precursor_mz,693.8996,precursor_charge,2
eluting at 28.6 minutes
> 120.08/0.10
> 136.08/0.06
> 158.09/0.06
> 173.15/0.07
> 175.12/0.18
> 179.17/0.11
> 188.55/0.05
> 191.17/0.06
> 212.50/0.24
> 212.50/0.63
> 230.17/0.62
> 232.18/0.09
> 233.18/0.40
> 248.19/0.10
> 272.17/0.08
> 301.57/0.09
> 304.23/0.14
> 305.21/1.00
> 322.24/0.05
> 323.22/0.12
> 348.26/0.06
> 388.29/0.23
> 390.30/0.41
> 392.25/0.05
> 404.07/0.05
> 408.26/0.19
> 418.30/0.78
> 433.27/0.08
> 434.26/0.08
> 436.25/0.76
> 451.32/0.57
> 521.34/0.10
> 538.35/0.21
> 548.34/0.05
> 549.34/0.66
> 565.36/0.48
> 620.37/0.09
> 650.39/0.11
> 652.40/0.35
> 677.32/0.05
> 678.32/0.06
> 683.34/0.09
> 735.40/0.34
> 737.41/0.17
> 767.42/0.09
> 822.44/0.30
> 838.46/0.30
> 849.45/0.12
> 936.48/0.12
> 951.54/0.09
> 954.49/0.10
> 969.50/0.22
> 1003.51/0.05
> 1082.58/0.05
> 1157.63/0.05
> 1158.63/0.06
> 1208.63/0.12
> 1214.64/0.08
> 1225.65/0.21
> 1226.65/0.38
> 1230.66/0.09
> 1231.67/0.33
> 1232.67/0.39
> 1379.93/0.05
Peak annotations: {"451.32": "y1 +K(tmtpro)", "538.35": "y2 +S", "652.40": "y3 +N", "767.42": "y4 +D", "838.46": "y5 +A", "969.50": "y6 +M", "418.30": "b1 +(tmtpro)-I", "549.34": "b2 +M", "620.37": "b3 +A", "735.40": "b4 +D", "849.45": "b5 +N", "936.48": "b6 +S", "390.30": "a1", "521.34": "a2", "305.21": "whole tag"}
Possible peptides:
1. (tmtpro)-IMADNSK(tmtpro)	99%
Molecular formula: C47[13C]14H105N11[15N]4O18S
Calculated monoisotopic mass: 1385.7834 Da
Mass error: +0.9 ppm
Explained intensity: 40%
Residues whose order the peaks leave open: none

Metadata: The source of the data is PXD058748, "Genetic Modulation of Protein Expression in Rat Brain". Organism(s): Rattus norvegicus. Proteins were digested with trypsin. Instrument = Orbitrap Fusion; fragmentation = HCD.